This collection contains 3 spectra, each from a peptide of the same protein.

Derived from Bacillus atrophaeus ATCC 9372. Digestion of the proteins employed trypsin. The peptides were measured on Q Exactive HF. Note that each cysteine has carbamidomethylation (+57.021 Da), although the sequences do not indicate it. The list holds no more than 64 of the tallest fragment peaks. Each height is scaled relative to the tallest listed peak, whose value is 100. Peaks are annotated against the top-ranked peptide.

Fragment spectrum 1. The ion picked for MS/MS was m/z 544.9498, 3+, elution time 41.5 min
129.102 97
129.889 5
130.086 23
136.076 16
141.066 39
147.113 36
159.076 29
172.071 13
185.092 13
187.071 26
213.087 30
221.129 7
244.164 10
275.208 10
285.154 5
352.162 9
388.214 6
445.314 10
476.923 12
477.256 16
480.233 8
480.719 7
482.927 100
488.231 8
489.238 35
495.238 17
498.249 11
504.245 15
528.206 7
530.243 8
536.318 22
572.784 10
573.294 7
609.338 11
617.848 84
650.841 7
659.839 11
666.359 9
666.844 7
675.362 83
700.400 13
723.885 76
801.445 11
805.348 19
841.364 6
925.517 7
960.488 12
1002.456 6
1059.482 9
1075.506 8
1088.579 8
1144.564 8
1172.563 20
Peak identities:
mz,ion
147.113,y1 +K
275.208,y2 +K
445.314,y4 +GL
536.318,y10^2
617.848,y11^2 +Y
675.362,y12^2 +D
723.885,y13^2 +P
482.927,y13^3
187.071,b2 +AD
1059.482,b10
530.243,b10^2
129.102,y1-H2O
130.086,y1-NH3
609.338,y11-NH3^2
666.359,y12-H2O^2
666.844,y12-NH3^2
159.076,a2
172.071,internal-GN
185.092,internal-DP-CO
213.087,internal-DP
136.076,immonium Y
Best match: ADPDYGNRVAEGLKK
Est. probability: 0.99

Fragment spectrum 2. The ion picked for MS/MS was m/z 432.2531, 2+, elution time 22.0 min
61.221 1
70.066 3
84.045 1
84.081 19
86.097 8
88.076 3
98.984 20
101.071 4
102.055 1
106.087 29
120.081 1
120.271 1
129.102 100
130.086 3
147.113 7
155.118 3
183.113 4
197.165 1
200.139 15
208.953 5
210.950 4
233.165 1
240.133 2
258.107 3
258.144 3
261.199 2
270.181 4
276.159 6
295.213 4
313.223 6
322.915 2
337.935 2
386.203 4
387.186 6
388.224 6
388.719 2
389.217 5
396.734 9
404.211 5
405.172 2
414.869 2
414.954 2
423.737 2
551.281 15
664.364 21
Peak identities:
mz,ion
147.113,y1 +K
276.159,y2 +E
404.211,y3 +Q
551.281,y4 +F
664.364,y5 +L
396.734,y6^2 +K
200.139,b2 +AK
313.223,b3 +L
129.102,y1-H2O
130.086,y1-NH3
258.144,y2-H2O
386.203,y3-H2O
387.186,y3-NH3
388.224,y6-NH3^2
183.113,b2-NH3
295.213,b3-H2O
423.737,precursor-NH3^2
389.217,internal-LFQ
84.045,immonium E-H2O
84.081,immonium K-NH3
86.097,immonium L/I
101.071,immonium Q
102.055,immonium E
120.081,immonium F
Best match: AKLFQEK
Est. probability: 0.99

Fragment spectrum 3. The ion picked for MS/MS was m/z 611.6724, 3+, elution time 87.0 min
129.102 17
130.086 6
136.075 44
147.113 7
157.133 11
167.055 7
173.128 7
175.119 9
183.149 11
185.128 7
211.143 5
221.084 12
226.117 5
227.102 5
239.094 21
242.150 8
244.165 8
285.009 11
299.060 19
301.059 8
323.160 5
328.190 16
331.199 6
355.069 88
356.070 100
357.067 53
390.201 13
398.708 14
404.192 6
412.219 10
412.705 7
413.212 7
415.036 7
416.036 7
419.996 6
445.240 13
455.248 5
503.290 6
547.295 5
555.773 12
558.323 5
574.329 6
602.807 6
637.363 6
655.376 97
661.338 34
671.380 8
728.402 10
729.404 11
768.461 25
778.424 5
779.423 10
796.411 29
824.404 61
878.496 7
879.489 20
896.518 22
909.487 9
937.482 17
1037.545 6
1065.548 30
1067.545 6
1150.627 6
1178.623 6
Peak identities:
mz,ion
147.113,y1 +K
244.165,y2 +P
331.199,y3 +S
445.240,y4 +N
558.323,y5 +I
655.376,y6 +P
328.190,y6^2
768.461,y7 +L
896.518,y8 +Q
547.295,b5
661.338,b6 +N
824.404,b7 +Y
412.705,b7^2
937.482,b8 +L
1065.548,b9 +Q
1178.623,b10 +L
129.102,y1-H2O
130.086,y1-NH3
637.363,y6-H2O
879.489,y8-NH3
404.192,b7-NH3^2
796.411,a7
909.487,a8
1037.545,a9
1150.627,a10
183.149,internal-LP-CO
211.143,internal-LP
242.150,internal-LQ
412.219,internal-PINS
136.075,immonium Y
Best match: YRVGANYLQLPINSPK
Est. probability: 0.99

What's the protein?
Catalase (BATR1942_17275, A0ABM5M2Q5).

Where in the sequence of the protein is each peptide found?
AKLFQEK (110-116), YRVGANYLQLPINSPK (377-392), ADPDYGNRVAEGLKK (501-515).

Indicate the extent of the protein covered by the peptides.
The peptides cover 38 of the 547 residues, i.e. 7%.